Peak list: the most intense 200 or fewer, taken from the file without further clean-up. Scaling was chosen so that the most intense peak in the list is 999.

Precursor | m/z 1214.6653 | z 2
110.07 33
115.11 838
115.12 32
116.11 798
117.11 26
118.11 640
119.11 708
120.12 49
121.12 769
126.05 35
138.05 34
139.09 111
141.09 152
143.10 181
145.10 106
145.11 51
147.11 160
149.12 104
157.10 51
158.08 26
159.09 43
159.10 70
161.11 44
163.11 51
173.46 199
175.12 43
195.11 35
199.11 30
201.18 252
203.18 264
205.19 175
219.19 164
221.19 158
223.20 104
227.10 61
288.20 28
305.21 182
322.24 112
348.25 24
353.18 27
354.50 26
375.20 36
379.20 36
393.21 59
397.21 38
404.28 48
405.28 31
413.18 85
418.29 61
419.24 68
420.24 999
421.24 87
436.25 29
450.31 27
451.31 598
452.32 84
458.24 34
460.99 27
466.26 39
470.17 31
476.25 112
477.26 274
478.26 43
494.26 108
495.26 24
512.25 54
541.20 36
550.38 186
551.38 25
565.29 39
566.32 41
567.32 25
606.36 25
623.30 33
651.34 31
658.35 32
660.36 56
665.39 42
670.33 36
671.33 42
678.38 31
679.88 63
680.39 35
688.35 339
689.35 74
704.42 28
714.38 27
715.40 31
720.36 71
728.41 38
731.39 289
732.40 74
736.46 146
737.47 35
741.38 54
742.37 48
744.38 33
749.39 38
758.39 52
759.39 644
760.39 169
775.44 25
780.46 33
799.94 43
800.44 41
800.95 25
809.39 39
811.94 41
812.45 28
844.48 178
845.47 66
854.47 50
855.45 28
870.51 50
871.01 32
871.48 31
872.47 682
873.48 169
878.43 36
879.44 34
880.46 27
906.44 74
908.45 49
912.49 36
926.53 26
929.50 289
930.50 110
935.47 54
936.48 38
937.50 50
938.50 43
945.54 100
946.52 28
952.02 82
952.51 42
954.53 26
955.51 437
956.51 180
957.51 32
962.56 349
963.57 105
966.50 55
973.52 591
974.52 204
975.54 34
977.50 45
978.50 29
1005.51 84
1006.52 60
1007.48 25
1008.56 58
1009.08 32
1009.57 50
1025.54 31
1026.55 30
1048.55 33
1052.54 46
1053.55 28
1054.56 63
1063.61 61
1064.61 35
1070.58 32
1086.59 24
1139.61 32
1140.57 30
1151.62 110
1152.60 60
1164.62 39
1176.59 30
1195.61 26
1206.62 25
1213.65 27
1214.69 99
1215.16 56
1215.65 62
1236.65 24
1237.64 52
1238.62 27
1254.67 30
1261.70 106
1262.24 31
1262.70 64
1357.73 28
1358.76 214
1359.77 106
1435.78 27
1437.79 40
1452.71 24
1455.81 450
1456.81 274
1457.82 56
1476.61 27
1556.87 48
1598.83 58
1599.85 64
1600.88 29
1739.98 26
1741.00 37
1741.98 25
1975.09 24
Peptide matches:
#1 [iTRAQ8plex]-DGPNALTPPPTTPEWVK[iTRAQ8plex], probability 99%
Mods: an iTRAQ 8-plex tag on the N-terminus and an iTRAQ 8-plex tag on K17
Monoisotopic mass: 2427.3259 Da
Error: -4.1 ppm
Share of listed intensity explained: 63%
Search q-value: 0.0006
Measured neutral mass: 2427.316 Da
Stretches of unproven order: P3-N4, P10-T11, P13-E14
Annotation:
- reporter, 115.11
- reporter, 115.12
- reporter, 116.11
- reporter, 117.11
- reporter, 118.11
- reporter, 119.11
- reporter, 120.12
- reporter, 121.12
- immonium W, 159.09
- int. PP, 195.11
- int. TP, 199.11
- int. PE, 227.10
- int. TPPP, 393.21
- int. PPTT, 397.21
- int. PEW, 413.18
- b1, 420.24
- b1 iso1, 421.24
- y1, 451.31
- y1 iso1, 452.32
- b2, 477.26
- b2 iso1, 478.26
- int. PPPTT, 494.26
- int. PPPTT iso1, 495.26
- int. PEWV, 512.25
- y2, 550.38
- y2 iso1, 551.38
- int. PPTTPE, 623.30
- a4, 660.36
- b4-NH3, 671.33
- y9 2+, 679.88
- y9 2+ iso1, 680.39
- b4, 688.35
- y10 2+, 728.41
- a5, 731.39
- a5 iso1, 732.40
- y3, 736.46
- y3 iso1, 737.47
- b5-H2O, 741.38
- b5-NH3, 742.37
- b5, 759.39
- b5 iso1, 760.39
- a6, 844.48
- b6-H2O, 854.47
- b6-NH3, 855.45
- b6, 872.47
- b6 iso1, 873.48
- y5-NH3, 945.54
- b7-H2O, 955.51
- b7-H2O iso1, 956.51
- b7-H2O iso2, 957.51
- y5, 962.56
- b7, 973.52
- b7 iso1, 974.52
- y6, 1063.61
- y6 iso1, 1064.61
- b8, 1070.58
- y8, 1261.70
- y8 iso1, 1262.70
- y9, 1358.76
- y9 iso1, 1359.77
- y10-H2O, 1437.79
- y10, 1455.81
- y10 iso1, 1456.81
- y10 iso2, 1457.82
- y11, 1556.87

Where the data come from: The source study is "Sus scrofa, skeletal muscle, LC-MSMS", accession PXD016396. organism=Sus scrofa domesticus. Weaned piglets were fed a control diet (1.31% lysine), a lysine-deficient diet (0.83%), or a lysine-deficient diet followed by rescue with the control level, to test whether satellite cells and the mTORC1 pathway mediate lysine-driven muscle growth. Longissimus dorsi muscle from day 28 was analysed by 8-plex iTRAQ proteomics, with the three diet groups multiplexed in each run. Muscle lysed in SDS/urea buffer with PMSF, reduced with TCEP, alkylated with iodoacetamide, trypsin digested, iTRAQ 8-plex labelled, pooled and fractionated; nano-LC-MS/MS on an Orbitrap instrument. Conditions of this sample: run type: fraction series; strain: Duroc x Landrace x Large White crossbred; material: longissimus dorsi skeletal muscle; multiplexed diets: control (1.31% lysine), lysine deficiency (0.83% lysine), lysine rescue, pooled reference; fraction: 14. For digestion, trypsin was used. Mass spectrometer: Orbitrap Fusion. Fragmentation method: HCD.